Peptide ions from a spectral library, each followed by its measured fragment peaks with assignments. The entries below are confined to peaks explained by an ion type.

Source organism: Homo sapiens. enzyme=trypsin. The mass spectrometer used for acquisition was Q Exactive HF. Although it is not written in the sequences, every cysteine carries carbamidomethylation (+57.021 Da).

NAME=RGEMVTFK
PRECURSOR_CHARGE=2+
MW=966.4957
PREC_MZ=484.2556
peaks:
[120.081] 100 (imm F)
[129.102] 74 (y1-H2O)
[147.113] 72 (y1)
[130.087] 57 (y1-NH3)
[793.399] 51 (a7)
[674.328] 51 (b6)
[573.282] 42 (b5)
[656.313] 34 (b6-H2O)
[474.212] 32 (b4)
[646.333] 31 (a6)
[294.181] 30 (y2)
[545.288] 28 (a5)
[821.395] 20 (b7)
[343.172] 14 (b3)
[395.225] 5 (y3)
[276.170] 4 (y2-H2O)
[201.121] 4 (int. VT)
Match probability: 0.99